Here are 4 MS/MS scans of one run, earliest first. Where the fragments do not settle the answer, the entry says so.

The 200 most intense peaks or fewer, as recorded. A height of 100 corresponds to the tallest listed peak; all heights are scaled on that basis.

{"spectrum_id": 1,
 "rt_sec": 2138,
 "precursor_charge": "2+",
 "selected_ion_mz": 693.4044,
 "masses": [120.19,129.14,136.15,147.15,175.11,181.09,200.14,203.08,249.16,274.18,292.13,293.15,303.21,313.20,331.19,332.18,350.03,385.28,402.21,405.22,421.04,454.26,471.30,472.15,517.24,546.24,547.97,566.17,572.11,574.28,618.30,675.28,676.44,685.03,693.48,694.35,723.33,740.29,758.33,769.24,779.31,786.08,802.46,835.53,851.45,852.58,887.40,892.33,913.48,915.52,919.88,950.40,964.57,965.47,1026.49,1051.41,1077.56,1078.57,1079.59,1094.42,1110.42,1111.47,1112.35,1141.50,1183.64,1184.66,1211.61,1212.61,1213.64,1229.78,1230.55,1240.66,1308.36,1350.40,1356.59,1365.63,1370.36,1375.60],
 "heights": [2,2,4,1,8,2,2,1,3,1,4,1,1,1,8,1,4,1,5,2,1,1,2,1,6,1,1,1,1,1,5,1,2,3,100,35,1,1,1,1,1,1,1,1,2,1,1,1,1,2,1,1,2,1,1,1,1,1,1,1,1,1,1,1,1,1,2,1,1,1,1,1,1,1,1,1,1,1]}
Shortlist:
  YQLLQLRPAQR, probable
Mass error: +0.2 ppm
Precursor neutral mass: 1384.794 Da
Ions assigned:
y1+	175.11
b2-H2O+	274.18
b2+	292.13
y2+	303.21
b3+	405.22
y4-NH3+	454.26
y4+	471.30
y9++	547.97
y7-NH3+	851.45
y7-NH3+ 13C	852.58
b7+	915.52
y8-NH3+	964.57
y8-NH3+ 13C	965.47
a10+	1183.64
b10+	1211.61
b10+ 13C	1212.61

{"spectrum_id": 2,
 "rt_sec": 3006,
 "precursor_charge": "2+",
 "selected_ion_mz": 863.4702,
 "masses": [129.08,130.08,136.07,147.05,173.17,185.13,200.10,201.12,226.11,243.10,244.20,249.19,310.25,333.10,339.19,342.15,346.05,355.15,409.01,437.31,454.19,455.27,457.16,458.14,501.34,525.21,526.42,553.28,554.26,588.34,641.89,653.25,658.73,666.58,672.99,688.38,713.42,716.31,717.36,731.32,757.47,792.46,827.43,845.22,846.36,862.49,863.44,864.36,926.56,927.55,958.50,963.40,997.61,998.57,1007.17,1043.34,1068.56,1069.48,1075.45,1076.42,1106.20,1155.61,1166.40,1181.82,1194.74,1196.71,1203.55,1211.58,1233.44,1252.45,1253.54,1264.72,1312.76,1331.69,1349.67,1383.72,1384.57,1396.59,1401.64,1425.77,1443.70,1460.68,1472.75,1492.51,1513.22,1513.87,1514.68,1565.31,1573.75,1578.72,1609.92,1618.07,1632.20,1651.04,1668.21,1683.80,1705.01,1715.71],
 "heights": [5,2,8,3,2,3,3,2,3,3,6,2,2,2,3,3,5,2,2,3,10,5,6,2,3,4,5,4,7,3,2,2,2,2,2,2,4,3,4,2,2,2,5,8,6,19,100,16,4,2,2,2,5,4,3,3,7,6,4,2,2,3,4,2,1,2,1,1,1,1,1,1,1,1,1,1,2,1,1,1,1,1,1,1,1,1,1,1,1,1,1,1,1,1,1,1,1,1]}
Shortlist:
  LVNDCIAAVNPDKVVR, probable
Mass error: +0.9 ppm
Precursor neutral mass: 1724.926 Da
Ions assigned:
a2+	185.13
b3-NH3+	310.25
y3-H2O+	355.15
y4+	501.34
y6+	713.42
y14++	757.47
y7+	827.43
y8+	926.56
y8+ 13C	927.55
y9+	997.61
y10+	1068.56
y11+	1181.82
y14+	1513.87
y14+ 13C	1514.68

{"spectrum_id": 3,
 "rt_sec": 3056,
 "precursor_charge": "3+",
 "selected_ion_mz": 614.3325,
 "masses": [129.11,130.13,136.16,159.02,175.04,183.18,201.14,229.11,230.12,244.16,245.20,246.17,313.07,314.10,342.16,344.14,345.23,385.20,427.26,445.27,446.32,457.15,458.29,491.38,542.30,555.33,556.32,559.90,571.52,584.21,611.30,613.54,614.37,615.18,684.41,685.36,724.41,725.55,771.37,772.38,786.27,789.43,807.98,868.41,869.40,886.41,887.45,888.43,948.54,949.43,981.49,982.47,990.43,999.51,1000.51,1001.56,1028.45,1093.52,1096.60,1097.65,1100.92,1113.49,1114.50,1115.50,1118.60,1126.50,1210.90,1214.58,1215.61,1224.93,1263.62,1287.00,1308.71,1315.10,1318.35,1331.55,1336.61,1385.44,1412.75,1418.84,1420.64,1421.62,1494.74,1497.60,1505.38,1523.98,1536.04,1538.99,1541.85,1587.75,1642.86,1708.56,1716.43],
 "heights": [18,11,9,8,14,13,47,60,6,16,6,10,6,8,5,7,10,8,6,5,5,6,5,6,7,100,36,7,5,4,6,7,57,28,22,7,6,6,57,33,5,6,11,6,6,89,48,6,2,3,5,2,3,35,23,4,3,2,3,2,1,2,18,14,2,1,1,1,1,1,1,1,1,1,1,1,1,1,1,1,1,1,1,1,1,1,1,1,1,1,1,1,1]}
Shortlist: not identified
Precursor neutral mass: 1839.976 Da

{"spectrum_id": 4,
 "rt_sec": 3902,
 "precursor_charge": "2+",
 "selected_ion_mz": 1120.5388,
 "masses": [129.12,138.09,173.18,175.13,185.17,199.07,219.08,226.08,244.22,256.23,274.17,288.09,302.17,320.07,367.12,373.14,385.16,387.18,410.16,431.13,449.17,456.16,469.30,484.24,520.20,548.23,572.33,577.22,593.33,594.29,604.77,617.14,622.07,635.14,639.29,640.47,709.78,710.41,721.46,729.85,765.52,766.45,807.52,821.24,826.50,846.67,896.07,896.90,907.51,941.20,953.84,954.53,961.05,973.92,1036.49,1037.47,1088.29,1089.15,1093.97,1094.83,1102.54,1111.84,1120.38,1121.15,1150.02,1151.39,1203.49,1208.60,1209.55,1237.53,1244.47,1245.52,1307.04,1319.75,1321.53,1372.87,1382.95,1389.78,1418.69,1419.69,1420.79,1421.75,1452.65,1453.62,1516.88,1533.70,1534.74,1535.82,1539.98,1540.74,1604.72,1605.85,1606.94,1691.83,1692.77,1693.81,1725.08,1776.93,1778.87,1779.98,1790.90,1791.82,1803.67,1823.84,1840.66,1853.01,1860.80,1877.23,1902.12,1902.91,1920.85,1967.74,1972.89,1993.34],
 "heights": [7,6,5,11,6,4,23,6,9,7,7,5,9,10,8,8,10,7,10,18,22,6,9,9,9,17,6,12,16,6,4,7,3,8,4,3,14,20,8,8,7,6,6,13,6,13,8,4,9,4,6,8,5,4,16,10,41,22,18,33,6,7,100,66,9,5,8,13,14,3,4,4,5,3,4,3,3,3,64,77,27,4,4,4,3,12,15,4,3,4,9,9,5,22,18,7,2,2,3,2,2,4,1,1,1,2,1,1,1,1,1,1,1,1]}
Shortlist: unassigned
Precursor neutral mass: 2239.063 Da

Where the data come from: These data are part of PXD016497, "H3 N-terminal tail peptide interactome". The material is from Xenopus laevis. The sample: material: egg extract; extract: biotinylated H3.3 N-terminal tail peptide pull-down, streptavidin beads. Digestion protease: trypsin. Spectra were acquired by HCD fragmentation; the instrument was Orbitrap Fusion. MS2 resolution: low (0.5 m/z tolerance).